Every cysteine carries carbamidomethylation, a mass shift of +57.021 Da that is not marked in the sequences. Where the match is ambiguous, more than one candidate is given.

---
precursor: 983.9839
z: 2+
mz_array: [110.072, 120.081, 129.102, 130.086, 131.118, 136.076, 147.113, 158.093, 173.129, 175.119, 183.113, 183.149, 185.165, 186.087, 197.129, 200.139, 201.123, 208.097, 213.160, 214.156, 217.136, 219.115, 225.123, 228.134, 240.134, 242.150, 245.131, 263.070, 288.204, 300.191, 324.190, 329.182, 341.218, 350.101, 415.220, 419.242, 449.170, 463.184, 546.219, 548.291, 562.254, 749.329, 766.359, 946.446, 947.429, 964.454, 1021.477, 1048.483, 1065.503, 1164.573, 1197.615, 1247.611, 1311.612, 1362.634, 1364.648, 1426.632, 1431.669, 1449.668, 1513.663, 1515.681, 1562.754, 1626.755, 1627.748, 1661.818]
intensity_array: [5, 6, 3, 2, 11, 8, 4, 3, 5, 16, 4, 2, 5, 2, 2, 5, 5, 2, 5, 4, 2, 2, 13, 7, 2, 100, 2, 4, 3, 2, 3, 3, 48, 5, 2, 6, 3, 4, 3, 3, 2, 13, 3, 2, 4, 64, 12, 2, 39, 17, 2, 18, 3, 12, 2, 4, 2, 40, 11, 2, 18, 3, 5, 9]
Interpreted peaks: 242.150 is b2 | 964.454 is y7 | 341.218 is b3 | 1449.668 is y12-64 | 1065.503 is y8 | 1562.754 is y13-64 | 1247.611 is y10-64 | 1164.573 is y9 | 175.119 is y1 | 749.329 is y5-17 | 225.123 is b2-17 | 1362.634 is y11-64 | 1513.663 is y12 | 1661.818 is y14-64 | 228.134 is internal-QV | 419.242 is y3 | 200.139 is internal-QV-28 | 350.101 is internal-SDM[+15.9949] | 185.165 is internal-VL-28 | 1627.748 is y13 isotope | 213.160 is internal-VL | 173.129 is internal-LS-28 | 201.123 is internal-LS | 463.184 is internal-LSDM[+15.9949] | 947.429 is y7-17 | 183.113 is internal-LS-18 | 1426.632 is y11 | 263.070 is internal-DM[+15.9949] | 214.156 is a2 | 324.190 is b3-17 | 1311.612 is y10 | 449.170 is internal-TW[+31.9898]E | 1626.755 is y13 | 288.204 is y2 | 548.291 is y4 | 546.219 is internal-PTW[+31.9898]E | 158.093 is y1-17 | 766.359 is y5 | 217.136 is internal-MI-28 | 1048.483 is y8-17 | 245.131 is internal-MI | 300.191 is internal-VLS | 946.446 is y7-18 | 415.220 is internal-VLSD
Suggested sequence: IQVLSDM[+15.9949]VTPTW[+31.9898]EMIR [0.90]
Modified residues: oxidation on M7 and dioxidation on W12
Calculated monoisotopic mass: 1965.9540 Da
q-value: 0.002
Measured neutral mass: 1965.953 Da
Order not fixed by the main ion series: I1-Q2, P10-T11

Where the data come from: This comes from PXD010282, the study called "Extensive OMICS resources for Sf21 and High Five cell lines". The study covers Spodoptera frugiperda and Trichoplusia ni. Recorded for this sample: strain: Sf21; material: cells; extract: tryptic peptides, high pH reversed-phase prefractionated; method: MaxQuant Andromeda peak list, HCD FTMS. Enzyme: trypsin. Fragment peaks have been charge-reduced to 1+ wherever their charge could be determined.